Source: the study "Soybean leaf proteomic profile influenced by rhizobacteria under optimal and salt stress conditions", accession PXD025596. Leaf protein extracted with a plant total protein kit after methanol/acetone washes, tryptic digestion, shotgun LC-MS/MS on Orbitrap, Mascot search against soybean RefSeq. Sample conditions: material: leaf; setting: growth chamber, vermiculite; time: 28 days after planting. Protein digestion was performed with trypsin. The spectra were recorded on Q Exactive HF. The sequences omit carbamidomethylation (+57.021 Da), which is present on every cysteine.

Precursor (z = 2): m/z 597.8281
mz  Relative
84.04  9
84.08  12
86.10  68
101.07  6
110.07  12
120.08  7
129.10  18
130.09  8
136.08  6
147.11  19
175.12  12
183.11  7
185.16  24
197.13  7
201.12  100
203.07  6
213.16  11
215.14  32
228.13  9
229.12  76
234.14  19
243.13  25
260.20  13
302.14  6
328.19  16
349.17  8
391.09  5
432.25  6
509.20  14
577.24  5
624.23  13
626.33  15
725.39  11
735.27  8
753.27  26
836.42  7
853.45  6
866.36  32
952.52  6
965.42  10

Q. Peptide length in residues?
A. 11 residues in total.

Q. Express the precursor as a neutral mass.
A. 1193.642 Da, obtained as 2 × (m/z − 1.00728).

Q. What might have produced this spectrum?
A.
1) ELVQVGHGDLK: 99%

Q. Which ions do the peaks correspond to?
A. [(84.04, "imm E-H2O"), (84.08, "imm K-NH3"), (86.10, "imm L/I"), (101.07, "imm Q"), (110.07, "imm H"), (129.10, "y1-H2O"), (130.09, "y1-NH3"), (147.11, "y1"), (215.14, "a2"), (243.13, "b2"), (260.20, "y2"), (432.25, "y4"), (626.33, "y6"), (725.39, "y7"), (836.42, "y8-NH3"), (853.45, "y8"), (952.52, "y9")]
Looks chimeric with: DLVIEDCDSK (2+), giving b2 229.12, y2 234.14, b3 328.19, y3 349.17, y4 509.20, y5 624.23, y6 753.27, y7 866.36, y8 965.42